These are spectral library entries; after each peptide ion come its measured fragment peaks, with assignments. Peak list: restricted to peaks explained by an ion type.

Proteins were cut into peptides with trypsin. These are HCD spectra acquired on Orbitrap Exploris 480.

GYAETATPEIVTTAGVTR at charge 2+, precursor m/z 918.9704
1) 136.076   4% <imm Y>
2) 175.119   4% <y1+>
3) 193.097   5% <a2+>
4) 201.087   7% <int AE>
5) 221.092   8% <b2+>
6) 227.101   2% <int PE>
7) 276.168   2% <y2+>
8) 284.125   3% <int AET-H2O>
9) 292.129   10% <b3+>
10) 302.133   4% <int AET>
11) 364.153   2% <int YAE>
12) 393.177   4% <a4+>
13) 421.168   6% <b4+>
14) 432.257   3% <y4+>
15) 494.228   2% <a5+>
16) 503.294   2% <y5+>
17) 504.210   4% <b5-H2O+>
18) 522.218   4% <b5+>
19) 565.265   3% <a6+>
20) 572.323   2% <y11++>
21) 575.247   5% <b6-H2O+>
22) 593.250   5% <b6+>
23) 604.344   2% <y6+>
24) 666.311   3% <a7+>
25) 676.291   12% <b7-H2O+>
26) 694.302   7% <b7+>
27) 705.390   7% <y7+>
28) 804.460   9% <y8+>
29) 909.962   5% <precursor-H2O++>
30) 1046.574   2% <y10+>
31) 1125.615   2% <y11-H2O+>
32) 1143.637   100% <y11+>
33) 1244.682   30% <y12+>
34) 1315.715   16% <y13+>
35) 1416.774   12% <y14+>
How sure: 99%

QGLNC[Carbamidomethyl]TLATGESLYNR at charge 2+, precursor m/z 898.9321
1) 101.071   5% <a1+>
2) 133.043   4% <imm C(cam)>
3) 175.119   11% <y1+>
4) 186.087   19% <b2+>
5) 228.134   5% <int LN>
6) 271.176   4% <a3+>
7) 275.081   4% <int NC[Carbamidomethyl]>
8) 281.163   5% <b3-H2O+>
9) 282.146   8% <b3-NH3+>
10) 289.161   16% <y2+>
11) 299.171   21% <b3+>
12) 395.207   6% <b4-H2O+>
13) 396.188   22% <b4-NH3+>
14) 413.212   16% <b4+>
15) 452.225   17% <y3+>
16) 556.216   18% <b5-NH3+>
17) 565.304   7% <y4+>
18) 573.250   3% <b5+>
19) 652.343   22% <y5+>
20) 656.290   4% <b6-H2O+>
21) 657.274   7% <b6-NH3+>
22) 674.297   4% <b6+>
23) 770.361   9% <b7-NH3+>
24) 781.391   8% <y6+>
25) 787.382   4% <b7+>
26) 838.403   53% <y7+>
27) 889.930   47% <precursor-H2O++>
28) 939.451   74% <y8+>
29) 1010.489   100% <y9+>
30) 1105.574   4% <y10-H2O+>
31) 1123.570   44% <y10+>
32) 1224.619   42% <y11+>
33) 1384.661   21% <y12+>
34) 1498.690   29% <y13+>
How sure: 99%